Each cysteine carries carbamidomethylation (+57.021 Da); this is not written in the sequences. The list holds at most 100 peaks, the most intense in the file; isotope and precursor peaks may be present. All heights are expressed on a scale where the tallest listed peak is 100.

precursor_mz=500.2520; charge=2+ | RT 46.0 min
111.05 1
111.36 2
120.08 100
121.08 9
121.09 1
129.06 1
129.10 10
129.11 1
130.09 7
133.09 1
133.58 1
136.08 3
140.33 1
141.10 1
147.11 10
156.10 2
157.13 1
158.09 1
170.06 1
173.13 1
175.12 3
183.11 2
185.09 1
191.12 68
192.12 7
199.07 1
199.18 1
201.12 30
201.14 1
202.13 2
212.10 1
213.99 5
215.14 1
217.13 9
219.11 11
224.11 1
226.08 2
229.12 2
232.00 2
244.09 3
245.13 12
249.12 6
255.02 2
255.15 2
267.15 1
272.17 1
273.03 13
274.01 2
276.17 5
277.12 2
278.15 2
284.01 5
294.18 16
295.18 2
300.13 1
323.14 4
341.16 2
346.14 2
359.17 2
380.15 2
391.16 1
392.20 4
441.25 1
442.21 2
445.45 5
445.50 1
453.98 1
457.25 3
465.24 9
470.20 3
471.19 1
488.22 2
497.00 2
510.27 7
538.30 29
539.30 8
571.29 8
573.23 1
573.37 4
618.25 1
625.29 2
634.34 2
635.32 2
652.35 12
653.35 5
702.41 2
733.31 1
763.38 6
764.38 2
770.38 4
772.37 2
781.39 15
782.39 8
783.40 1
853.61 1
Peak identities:
147.11: y1
294.18: y2
441.25: y3
538.30: y4
652.35: y5
781.39: y6
219.11: b2
129.10: y1-18
130.09: y1-17
276.17: y2-18
635.32: y5-17
763.38: y6-18
191.12: a2
212.10: NP internal
217.13: PF-28 internal
226.08: EN-18 internal
244.09: EN internal
245.13: PF internal
249.12: FE-28 internal
277.12: FE internal
359.17: NPF internal
391.16: FEN internal
392.20: PFF internal
488.22: FENP internal
120.08: imm F
121.08: imm F 13C
192.12: a2 13C
295.18: y2 13C
539.30: y4 13C
653.35: y5 13C
764.38: y6-18 13C
782.39: y6 13C
Proposed peptide: AFENPFFK
Confidence: very strong, 99%
Modifications: none; Calculated monoisotopic mass: 998.4862 Da; Intensity explained: 69%; Cleavages seen: 6 of 7; Organism: Homo sapiens; Neutral mass: 998.489 Da; Order not fixed by the main ion series: A1-F2

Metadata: Sample source (organism): Homo sapiens. These are HCD spectra.